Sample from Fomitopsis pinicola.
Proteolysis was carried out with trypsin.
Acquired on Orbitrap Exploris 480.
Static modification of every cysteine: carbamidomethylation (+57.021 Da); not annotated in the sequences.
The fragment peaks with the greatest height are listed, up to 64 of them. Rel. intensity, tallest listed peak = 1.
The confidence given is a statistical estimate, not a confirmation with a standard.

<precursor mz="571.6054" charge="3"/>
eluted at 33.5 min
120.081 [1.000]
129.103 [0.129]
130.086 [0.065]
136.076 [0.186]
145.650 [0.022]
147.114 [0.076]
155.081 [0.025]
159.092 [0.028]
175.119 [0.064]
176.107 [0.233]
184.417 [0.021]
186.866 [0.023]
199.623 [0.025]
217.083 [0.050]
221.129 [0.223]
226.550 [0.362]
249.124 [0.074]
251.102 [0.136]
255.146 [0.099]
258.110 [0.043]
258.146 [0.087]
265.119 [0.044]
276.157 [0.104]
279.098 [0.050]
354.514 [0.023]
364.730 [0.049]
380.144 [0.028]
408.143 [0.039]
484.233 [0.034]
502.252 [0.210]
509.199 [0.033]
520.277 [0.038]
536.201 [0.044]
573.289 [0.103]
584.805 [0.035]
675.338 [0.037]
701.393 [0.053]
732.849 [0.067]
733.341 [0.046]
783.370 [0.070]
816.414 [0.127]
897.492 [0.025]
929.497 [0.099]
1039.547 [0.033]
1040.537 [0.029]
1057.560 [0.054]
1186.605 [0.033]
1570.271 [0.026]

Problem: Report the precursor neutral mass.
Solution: That works out to 1711.794 Da: (m/z − 1.00728) × 3.

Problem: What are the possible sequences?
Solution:
- FTDYEQIDKAPEEK (99%)

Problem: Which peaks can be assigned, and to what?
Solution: immonium F 120.081 | y1-H2O 129.103 | y1-NH3 130.086 | immonium Y 136.076 | y1 147.114 | int. TD 217.083 | a2 221.129 | b2 249.124 | int. DY-CO 251.102 | int. EQ 258.110 | y2-H2O 258.146 | y2 276.157 | int. DY 279.098 | int. DYE 408.143 | y4 502.252 | b4-H2O 509.199 | y9-H2O 2+ 520.277 | int. DYEQ 536.201 | y5 573.289 | y10-H2O 2+ 584.805 | y11 2+ 675.338 | y6 701.393 | y12 2+ 732.849 | y13 2+ 783.370 | y7 816.414 | y8 929.497 | y9-H2O 1039.547 | y9-NH3 1040.537 | y9 1057.560 | y10 1186.605

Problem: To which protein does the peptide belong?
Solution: Elongation factor Tu (FOMPIDRAFT_1022100, S8G0Q5, Fomitopsis schrenkii), residues 105 to 118.

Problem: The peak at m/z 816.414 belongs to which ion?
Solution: m/z 816.414 is y7: the last 7 residues (DKAPEEK), charge 1+.

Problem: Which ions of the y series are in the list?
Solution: y1, y2, y4, y5, y6, y7, y8, y9, y10, y11, y12 and y13.

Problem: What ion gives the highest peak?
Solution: At m/z 120.081 the ion is immonium F, which denotes the immonium ion of phenylalanine.